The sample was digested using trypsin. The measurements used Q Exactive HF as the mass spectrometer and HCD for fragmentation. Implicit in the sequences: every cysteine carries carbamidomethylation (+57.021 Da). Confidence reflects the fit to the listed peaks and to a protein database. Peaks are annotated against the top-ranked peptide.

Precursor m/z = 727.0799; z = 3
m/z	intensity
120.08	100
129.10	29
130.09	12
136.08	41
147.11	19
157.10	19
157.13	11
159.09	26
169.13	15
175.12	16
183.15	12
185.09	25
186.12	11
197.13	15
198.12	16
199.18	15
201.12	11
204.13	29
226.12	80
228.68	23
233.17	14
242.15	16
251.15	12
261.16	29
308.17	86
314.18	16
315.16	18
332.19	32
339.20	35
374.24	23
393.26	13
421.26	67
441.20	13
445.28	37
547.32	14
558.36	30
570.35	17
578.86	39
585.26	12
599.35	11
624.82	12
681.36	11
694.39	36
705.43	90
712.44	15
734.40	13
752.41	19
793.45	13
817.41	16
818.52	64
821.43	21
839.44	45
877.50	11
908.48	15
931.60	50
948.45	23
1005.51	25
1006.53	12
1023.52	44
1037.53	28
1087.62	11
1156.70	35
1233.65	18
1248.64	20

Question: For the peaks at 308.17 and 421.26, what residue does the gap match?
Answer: Taking the difference yields 113.09, in agreement with leucine or isoleucine (L/I), residue mass 113.08.

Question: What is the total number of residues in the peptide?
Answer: 20 residues in total.

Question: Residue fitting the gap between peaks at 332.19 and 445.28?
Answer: Subtraction gives 113.09, which matches the residue mass of leucine or isoleucine (L/I) (113.08).

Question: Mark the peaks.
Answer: y1 147.11; y2 204.13; y3 332.19; y4 445.28; y5 558.36; y6 705.43; y7 818.52; y8 931.60; y10 1156.70; y10++ 578.86; b3 308.17; b4 421.26; b7 752.41; b8 839.44; b10 1023.52; b12 1248.64; b12++ 624.82; b13++ 681.36; y1-H2O 129.10; y1-NH3 130.09; y2-H2O 186.12; y3-H2O 314.18; y3-NH3 315.16; y10-NH3++ 570.35; b7-H2O 734.40; b8-H2O 821.43; b10-H2O 1005.51; a4 393.26; internal PS-CO 157.10; internal PS 185.09; internal PQ-CO 198.12; internal PQ 226.12; internal IF-CO 233.17; internal QL 242.15; internal LH 251.15; internal IF 261.16; internal PQL 339.20; internal LIF 374.24; internal PQLIF 599.35; internal PQLIFI 712.44; imm(F) 120.08

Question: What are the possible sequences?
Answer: GLHLPSFSPSPQLIFIIQGK (99%)

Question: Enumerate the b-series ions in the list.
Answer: b3, b4, b7, b8, b10, b12 and b13.

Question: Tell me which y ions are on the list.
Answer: y1, y2, y3, y4, y5, y6, y7, y8 and y10.

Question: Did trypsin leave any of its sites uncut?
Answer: Missed sites: 0.

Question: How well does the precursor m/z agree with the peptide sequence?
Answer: Referenced to the computed m/z of 727.0806, the error is -1.0 ppm.